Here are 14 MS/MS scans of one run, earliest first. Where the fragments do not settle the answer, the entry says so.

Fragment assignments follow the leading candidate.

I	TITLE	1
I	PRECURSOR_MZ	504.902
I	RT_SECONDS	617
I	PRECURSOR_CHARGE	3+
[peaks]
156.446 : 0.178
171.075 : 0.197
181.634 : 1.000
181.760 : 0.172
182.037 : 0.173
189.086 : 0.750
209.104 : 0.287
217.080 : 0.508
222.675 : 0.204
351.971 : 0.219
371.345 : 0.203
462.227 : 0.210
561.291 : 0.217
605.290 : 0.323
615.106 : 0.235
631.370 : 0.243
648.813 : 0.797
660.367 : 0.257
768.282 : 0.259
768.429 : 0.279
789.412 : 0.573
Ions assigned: y5+ (631.370); y6+ (768.429); y9++ (605.290); y10++ (648.813); b2+ (217.080); a2+ (189.086)
Sequence: SESDYYHAEVK[Carbamidomethyl]K
Estimated confidence: very weak, 35%
Other possibilities: none found

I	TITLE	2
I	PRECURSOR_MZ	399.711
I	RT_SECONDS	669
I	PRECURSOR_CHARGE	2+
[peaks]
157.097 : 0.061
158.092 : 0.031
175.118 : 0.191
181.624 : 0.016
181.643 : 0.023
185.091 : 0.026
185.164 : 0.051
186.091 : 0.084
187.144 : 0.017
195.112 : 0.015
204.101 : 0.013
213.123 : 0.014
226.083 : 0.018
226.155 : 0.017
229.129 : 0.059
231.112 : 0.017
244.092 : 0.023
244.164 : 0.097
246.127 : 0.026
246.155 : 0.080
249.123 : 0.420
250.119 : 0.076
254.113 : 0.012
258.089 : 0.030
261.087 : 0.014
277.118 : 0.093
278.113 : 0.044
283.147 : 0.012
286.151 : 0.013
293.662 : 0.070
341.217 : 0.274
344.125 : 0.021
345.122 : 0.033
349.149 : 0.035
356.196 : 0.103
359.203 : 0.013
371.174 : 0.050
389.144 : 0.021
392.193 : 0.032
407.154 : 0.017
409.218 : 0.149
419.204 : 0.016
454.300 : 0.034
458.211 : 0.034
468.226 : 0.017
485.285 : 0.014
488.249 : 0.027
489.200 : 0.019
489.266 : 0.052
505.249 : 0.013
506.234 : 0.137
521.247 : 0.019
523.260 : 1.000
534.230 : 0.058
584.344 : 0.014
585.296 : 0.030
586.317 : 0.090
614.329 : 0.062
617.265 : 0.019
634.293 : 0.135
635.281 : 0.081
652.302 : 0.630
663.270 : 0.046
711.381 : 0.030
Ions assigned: y2+ (244.164); y3+ (341.217); y4+ (454.300); y5+ (614.329); y6+ (711.381); y6++ (356.196); b2+ (185.091); b3+ (345.122); b4+ (458.211); b6+ (652.302); y2-H2O+ (226.155); b6-H2O+ (634.293); a2+ (157.097); int PC[Carbamidomethyl]L (371.174); int PC[Carbamidomethyl]LP (468.226)
Sequence: SPC[Carbamidomethyl]LPPK
Estimated confidence: very strong, 98%
Other possibilities: none found
Calculated monoisotopic mass: 797.4106 Da

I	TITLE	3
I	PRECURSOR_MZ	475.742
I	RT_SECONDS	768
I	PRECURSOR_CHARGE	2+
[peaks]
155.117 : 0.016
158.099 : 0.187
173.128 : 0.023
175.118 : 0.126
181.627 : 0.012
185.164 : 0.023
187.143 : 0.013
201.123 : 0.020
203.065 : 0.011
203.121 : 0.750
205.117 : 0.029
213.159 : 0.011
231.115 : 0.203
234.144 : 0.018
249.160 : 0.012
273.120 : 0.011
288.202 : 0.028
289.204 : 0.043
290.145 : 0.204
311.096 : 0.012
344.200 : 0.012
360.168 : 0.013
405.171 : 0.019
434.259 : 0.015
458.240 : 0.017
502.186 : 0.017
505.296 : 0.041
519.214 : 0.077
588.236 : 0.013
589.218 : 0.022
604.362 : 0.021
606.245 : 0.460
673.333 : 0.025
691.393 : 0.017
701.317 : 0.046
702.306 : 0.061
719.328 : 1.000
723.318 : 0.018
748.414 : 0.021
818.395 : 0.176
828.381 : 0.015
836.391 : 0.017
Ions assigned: y2+ (234.144); y4+ (434.259); y5+ (505.296); y6+ (604.362); y7+ (691.393); y8+ (748.414); b2+ (203.065)
Sequence: SN[Deamidated]GSVASLSK
Estimated confidence: strong, 90%
Other possibilities: none found
Calculated monoisotopic mass: 949.4716 Da

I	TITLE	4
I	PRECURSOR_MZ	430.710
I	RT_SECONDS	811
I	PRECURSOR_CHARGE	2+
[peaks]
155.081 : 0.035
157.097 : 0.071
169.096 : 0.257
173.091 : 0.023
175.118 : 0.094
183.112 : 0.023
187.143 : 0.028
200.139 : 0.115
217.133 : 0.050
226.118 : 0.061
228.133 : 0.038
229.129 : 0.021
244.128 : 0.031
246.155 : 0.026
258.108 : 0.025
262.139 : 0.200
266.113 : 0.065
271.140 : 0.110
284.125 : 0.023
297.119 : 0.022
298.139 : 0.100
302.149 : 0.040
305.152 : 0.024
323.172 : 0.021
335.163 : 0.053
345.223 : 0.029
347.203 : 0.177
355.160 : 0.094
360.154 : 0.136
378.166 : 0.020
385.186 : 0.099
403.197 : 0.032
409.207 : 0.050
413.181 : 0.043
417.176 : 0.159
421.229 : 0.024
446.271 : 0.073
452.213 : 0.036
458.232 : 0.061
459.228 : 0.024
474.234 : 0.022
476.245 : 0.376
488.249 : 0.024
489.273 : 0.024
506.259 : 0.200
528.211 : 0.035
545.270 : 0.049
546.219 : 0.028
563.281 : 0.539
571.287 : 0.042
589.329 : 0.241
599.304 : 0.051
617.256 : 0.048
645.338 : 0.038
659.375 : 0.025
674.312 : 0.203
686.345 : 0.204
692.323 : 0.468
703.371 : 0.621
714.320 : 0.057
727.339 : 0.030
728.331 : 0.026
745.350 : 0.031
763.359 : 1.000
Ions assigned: y2+ (262.139); y3+ (409.207); y4+ (506.259); y5+ (563.281); y6+ (692.323); y7+ (763.359); b2+ (169.096); b3+ (298.139); b4+ (355.160); b5+ (452.213); y2-H2O+ (244.128); y4-H2O+ (488.249); y5-H2O+ (545.270); y6-H2O+ (674.312); y7-H2O+ (745.350); int GP (155.081); int AEG (258.108); int EGP-H2O (266.113); int EGP (284.125); int GPF (302.149); int PFD (360.154); int GPFD (417.176)
Sequence: PAEGPFDK
Estimated confidence: very strong, 99%
Other possibilities: none found
Calculated monoisotopic mass: 859.4076 Da

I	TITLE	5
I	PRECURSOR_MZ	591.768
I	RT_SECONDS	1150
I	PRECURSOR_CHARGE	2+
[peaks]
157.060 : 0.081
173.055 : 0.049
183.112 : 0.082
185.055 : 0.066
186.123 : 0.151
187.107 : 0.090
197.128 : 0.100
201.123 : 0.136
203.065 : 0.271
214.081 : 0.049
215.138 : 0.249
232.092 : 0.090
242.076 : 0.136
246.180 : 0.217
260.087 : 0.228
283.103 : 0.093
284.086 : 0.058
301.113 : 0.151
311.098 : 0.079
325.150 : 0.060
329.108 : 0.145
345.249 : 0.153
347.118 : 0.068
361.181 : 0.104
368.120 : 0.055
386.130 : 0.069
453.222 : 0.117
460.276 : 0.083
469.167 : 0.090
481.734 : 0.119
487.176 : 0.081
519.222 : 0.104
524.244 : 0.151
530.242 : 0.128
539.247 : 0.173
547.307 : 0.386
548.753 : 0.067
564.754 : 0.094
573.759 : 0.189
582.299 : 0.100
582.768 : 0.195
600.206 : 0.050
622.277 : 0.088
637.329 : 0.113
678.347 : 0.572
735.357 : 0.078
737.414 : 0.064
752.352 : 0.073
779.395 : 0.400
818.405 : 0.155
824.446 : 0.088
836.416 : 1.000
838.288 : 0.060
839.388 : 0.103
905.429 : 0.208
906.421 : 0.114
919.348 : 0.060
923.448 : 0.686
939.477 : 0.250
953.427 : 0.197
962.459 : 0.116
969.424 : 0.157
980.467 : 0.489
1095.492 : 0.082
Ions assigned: y2+ (246.180); y3+ (345.249); y4+ (460.276); y5+ (547.307); y6+ (678.347); y7+ (779.395); y8+ (836.416); y9+ (923.448); y10+ (980.467); y11+ (1095.492); b2+ (203.065); b3+ (260.087); b4+ (347.118); b9+ (838.288); y8-H2O+ (818.405); y9-H2O+ (905.429); y9-NH3+ (906.421); y9-H2O++ (453.222); y10-H2O+ (962.459); y10-H2O++ (481.734); y11-H2O++ (539.247); b2-H2O+ (185.055); b3-H2O+ (242.076); b4-H2O+ (329.108); b5-H2O+ (386.130); b6-H2O+ (487.176); b10-H2O+ (919.348); a3+ (232.092); int N[Deamidated]G (173.055)
Sequence: SN[Deamidated]GSGTMSDVVK
Estimated confidence: strong, 95%
Other possibilities: none found
Calculated monoisotopic mass: 1181.5234 Da

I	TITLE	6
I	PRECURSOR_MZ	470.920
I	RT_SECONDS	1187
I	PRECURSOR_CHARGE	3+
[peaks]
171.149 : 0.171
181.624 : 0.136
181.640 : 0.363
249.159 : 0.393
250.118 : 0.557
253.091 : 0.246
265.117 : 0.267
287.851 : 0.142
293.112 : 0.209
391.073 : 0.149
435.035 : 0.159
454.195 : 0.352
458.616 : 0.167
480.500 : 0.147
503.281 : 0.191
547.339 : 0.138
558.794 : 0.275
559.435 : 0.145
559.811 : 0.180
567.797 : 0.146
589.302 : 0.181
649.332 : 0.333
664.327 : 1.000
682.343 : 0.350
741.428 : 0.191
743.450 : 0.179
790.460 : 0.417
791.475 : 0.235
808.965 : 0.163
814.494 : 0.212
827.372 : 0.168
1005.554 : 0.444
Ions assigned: y5+ (547.339); y7+ (790.460); y9+ (1005.554); y9++ (503.281); y10++ (567.797); y11++ (649.332); y10-H2O++ (558.794); a2+ (249.159)
Sequence: IYESQGK[Carboxymethyl]TLSVK
Estimated confidence: weak, 40%
Other possibilities: none found

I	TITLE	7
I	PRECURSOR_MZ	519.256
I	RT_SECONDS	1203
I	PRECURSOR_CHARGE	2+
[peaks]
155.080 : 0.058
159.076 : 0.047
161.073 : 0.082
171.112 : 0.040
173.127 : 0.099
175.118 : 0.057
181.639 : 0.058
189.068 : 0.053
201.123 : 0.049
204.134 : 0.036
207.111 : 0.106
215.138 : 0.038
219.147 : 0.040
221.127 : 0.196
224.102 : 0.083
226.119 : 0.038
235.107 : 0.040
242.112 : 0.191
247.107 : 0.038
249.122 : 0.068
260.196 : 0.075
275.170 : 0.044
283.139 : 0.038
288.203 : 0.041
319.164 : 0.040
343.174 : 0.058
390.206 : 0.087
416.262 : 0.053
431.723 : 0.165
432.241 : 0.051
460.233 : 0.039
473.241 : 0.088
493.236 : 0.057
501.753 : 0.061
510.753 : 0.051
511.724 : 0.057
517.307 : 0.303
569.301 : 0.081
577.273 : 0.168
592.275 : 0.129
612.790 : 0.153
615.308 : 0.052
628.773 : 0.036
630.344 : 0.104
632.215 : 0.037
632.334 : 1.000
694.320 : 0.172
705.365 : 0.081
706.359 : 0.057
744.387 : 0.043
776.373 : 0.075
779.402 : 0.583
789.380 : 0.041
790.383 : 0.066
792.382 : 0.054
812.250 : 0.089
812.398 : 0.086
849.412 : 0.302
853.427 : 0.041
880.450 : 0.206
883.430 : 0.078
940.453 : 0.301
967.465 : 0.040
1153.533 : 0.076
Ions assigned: y2+ (260.196); y7+ (812.398); y8+ (883.430); y9+ (940.453); b2+ (155.080); b3+ (226.119); b4+ (283.139)
Sequence: PGAGC[Carbamidomethyl]TSFLK
Estimated confidence: weak, 45%
Other possibilities: PGAGC[Carbamidomethyl]STFLK [very weak, 25%]

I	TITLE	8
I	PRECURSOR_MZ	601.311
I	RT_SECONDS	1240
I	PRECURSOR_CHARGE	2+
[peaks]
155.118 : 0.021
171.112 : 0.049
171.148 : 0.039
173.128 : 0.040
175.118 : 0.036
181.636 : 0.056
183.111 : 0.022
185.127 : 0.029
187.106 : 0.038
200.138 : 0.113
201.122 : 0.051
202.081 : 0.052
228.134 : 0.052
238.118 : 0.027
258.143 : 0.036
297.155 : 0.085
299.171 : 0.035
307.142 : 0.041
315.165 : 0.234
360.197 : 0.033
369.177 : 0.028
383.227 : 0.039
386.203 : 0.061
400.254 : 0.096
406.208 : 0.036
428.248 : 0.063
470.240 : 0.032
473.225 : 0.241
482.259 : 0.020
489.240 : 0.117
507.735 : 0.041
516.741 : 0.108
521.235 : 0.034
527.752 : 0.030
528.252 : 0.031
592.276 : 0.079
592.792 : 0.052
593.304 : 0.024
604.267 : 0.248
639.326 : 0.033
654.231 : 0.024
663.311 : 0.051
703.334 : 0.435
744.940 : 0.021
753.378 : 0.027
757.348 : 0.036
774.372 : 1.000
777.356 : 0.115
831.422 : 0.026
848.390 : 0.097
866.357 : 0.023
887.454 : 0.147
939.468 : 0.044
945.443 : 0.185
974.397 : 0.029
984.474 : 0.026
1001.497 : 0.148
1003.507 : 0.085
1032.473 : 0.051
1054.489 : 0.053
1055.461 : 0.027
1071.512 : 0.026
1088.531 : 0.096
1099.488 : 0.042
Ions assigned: y1+ (175.118); y3+ (360.197); y4+ (489.240); y5+ (604.267); y6+ (703.334); y7+ (774.372); y8+ (887.454); y9+ (1001.497); y10+ (1088.531); b2+ (201.122); b3+ (315.165); b4+ (428.248); y7-NH3+ (757.348); y9-NH3+ (984.474); y10-NH3+ (1071.512); b2-H2O+ (183.111); b3-H2O+ (297.155); b5-NH3+ (482.259); a2+ (173.128); a4+ (400.254); p-NH3++ (592.792); int AV (171.112); int IA (185.127); int NI-CO (200.138); int SN (202.081); int NI (228.134); int NIA (299.171); int SNIA (386.203)
Sequence: LSNIAVDEANR
Estimated confidence: very strong, 99%
Other possibilities: none found
Calculated monoisotopic mass: 1200.6099 Da

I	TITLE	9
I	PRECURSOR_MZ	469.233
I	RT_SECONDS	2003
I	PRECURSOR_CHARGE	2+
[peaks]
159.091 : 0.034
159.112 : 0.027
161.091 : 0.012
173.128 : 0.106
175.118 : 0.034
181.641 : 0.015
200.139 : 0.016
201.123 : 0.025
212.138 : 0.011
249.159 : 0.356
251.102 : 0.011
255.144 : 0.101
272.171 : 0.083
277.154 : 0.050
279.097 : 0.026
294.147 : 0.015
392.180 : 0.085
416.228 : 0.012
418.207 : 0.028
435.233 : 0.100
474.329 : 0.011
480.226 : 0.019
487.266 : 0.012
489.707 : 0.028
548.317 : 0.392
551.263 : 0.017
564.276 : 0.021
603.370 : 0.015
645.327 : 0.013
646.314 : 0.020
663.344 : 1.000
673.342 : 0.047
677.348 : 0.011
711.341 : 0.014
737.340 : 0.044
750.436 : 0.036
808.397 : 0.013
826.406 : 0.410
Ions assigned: y2+ (294.147); y3+ (480.226); y4+ (551.263); y5+ (737.340); b2+ (201.123); y3-CH4SO+ (416.228); y4-CH4SO+ (487.266); y5-CH4SO+ (673.342); a2+ (173.128); imm. W (159.091)
Sequence: TVWAWM[Oxidation]K
Estimated confidence: moderate, 70%
Other possibilities: none found

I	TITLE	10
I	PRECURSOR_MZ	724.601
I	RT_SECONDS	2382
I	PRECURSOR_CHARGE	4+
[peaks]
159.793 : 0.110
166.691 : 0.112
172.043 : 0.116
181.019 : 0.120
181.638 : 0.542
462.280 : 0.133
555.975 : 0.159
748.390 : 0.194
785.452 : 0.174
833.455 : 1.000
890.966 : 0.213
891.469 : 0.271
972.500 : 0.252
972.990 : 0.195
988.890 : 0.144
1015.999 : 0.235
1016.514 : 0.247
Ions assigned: y6+ (748.390); y14++ (833.455); y14+++ (555.975); y15++ (890.966); y16++ (972.500); y17++ (1015.999); y15++ M+1 (891.469)
Sequence: LSNSSDNFSYDPLTGHINK[Carbamidomethyl]PQFQTK
Estimated confidence: very weak, 35%
Other possibilities: none found

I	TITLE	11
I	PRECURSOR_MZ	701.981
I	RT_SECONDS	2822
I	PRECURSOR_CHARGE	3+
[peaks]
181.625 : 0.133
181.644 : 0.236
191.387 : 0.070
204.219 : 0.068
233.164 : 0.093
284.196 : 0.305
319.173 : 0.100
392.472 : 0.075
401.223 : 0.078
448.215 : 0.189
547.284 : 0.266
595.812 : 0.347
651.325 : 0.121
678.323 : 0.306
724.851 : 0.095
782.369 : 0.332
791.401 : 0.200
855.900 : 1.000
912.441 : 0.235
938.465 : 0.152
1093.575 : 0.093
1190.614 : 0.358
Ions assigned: y3+ (319.173); y4+ (448.215); y5+ (547.284); y6+ (678.323); y7+ (791.401); y8+ (938.465)
Sequence: ASNEDKDSN[Deamidated]GFFLMVEGSR
Estimated confidence: moderate, 75%
Other possibilities: ASN[Deamidated]EDKDSNGFFLMVEGSR [very weak, 15%]

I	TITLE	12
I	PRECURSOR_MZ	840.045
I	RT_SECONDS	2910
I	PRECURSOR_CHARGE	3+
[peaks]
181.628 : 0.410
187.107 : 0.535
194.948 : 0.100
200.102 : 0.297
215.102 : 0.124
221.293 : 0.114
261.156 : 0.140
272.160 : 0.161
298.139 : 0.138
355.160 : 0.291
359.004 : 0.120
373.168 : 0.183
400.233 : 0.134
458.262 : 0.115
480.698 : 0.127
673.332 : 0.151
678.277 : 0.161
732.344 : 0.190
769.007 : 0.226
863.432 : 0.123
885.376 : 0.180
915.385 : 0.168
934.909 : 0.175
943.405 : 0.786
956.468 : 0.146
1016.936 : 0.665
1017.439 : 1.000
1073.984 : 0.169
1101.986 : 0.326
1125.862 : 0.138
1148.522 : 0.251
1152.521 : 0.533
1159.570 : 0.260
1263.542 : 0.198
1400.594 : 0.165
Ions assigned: y3+ (400.233); y6+ (732.344); y10+ (1148.522); y11+ (1263.542); y12+ (1400.594); y17++ (943.405); y18++ (1016.936); y20++ (1101.986); y21++ (1152.521); b2+ (215.102); b4+ (373.168); y17-NH3++ (934.909); b3-H2O+ (298.139); b4-H2O+ (355.160); a2+ (187.107); int TGL (272.160); y18++ M+1 (1017.439)
Sequence: DVTGLFGGSFHHDGPFDAC[Carbamidomethyl]TPQR
Estimated confidence: strong, 90%
Other possibilities: none found
Calculated monoisotopic mass: 2517.1132 Da

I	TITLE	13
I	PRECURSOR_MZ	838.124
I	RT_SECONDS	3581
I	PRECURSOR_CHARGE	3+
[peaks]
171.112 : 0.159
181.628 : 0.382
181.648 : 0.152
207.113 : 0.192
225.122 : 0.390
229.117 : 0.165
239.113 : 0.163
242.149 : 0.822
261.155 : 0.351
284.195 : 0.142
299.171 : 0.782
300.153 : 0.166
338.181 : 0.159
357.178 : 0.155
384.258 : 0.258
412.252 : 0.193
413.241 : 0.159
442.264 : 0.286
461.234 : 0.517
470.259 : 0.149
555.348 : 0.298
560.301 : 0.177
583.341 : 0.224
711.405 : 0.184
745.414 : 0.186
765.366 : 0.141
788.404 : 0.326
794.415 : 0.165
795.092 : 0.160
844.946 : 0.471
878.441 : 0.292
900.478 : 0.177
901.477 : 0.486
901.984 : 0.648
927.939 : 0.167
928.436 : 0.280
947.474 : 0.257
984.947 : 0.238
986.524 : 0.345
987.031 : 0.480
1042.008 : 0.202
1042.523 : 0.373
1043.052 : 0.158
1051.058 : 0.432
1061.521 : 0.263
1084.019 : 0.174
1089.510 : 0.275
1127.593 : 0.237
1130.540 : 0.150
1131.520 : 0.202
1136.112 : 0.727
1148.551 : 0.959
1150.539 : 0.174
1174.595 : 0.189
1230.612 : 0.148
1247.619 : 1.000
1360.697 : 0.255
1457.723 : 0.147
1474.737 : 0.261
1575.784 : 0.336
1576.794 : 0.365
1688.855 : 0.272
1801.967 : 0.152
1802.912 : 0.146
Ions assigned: y2+ (261.155); y4+ (461.234); y5+ (560.301); y6+ (745.414); y8+ (947.474); y9+ (1061.521); y10+ (1148.551); y11+ (1247.619); y12+ (1360.697); y13+ (1474.737); y14+ (1575.784); y14++ (788.404); y15+ (1688.855); y15++ (844.946); y16+ (1801.967); y16++ (901.477); y18++ (986.524); y19++ (1051.058); y21++ (1136.112); b2+ (242.149); b3+ (299.171); b4+ (412.252); b7+ (711.405); y10-H2O+ (1130.540); y10-NH3+ (1131.520); y11-NH3+ (1230.612); y13-NH3+ (1457.723); y21-NH3++ (1127.593); b2-NH3+ (225.122); a4+ (384.258); int GL (171.112); int GII (284.195); int GLE (300.153); int GLEG (357.178); int LEGI (413.241); int ILTN (442.264); y16++ M+1 (901.984); y18++ M+1 (987.031); y14+ M+1 (1576.794)
Sequence: IQGLEGIILTNIVSNSDK[Carbamidomethyl]VAENK
Estimated confidence: strong, 90%
Other possibilities: none found
Calculated monoisotopic mass: 2511.3544 Da

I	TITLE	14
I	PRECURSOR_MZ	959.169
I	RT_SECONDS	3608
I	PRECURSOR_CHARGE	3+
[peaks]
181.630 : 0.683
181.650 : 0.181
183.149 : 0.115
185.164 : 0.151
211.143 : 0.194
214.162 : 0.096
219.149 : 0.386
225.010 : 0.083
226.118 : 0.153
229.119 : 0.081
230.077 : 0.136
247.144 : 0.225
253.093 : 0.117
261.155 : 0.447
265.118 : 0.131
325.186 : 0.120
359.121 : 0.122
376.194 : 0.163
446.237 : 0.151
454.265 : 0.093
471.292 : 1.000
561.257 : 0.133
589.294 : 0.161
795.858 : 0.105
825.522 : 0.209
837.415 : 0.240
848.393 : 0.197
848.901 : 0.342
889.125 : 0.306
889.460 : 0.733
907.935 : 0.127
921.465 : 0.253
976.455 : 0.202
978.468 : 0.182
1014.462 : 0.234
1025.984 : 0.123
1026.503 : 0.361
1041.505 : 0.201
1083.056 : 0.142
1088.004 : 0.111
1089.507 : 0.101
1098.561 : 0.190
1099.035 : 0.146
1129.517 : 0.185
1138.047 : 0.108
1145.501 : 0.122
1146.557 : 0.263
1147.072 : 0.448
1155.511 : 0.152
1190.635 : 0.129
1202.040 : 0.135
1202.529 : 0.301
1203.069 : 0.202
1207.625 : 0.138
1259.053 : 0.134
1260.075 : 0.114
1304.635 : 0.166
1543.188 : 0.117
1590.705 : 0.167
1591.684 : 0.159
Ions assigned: y2+ (261.155); y4+ (471.292); y7+ (825.522); y22+++ (889.125); b2+ (211.143); b7+ (837.415); b10+ (1207.625); b15++ (907.935); b16++ (976.455); b17++ (1025.984); b19++ (1146.557); y4-NH3+ (454.265); b19-NH3++ (1138.047); a2+ (183.149); int PLN (325.186); y22+++ M+1 (889.460)
Sequence: IPHDLNFLQESYEVEHVIQIPLNK
Estimated confidence: strong, 90%
Other possibilities: none found
Calculated monoisotopic mass: 2874.4916 Da

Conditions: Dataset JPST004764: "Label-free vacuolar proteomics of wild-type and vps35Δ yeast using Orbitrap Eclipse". The sample comes from Saccharomyces cerevisiae. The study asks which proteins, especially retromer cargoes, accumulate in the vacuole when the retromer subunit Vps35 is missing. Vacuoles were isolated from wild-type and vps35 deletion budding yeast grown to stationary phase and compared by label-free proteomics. Vacuole isolation from stationary-phase cells; digestion with the Preomics iST kit; label-free DDA on an Orbitrap Eclipse with FAIMS (-45/-65 V); Proteome Discoverer search against UniProt yeast, 1% FDR. Sample details: strain: BY4741; material: isolated vacuoles; genotype: vps35 deletion; time: stationary phase. Digestion of the proteins employed trypsin. For these measurements the instrument was Orbitrap Eclipse and fragmentation was done by HCD.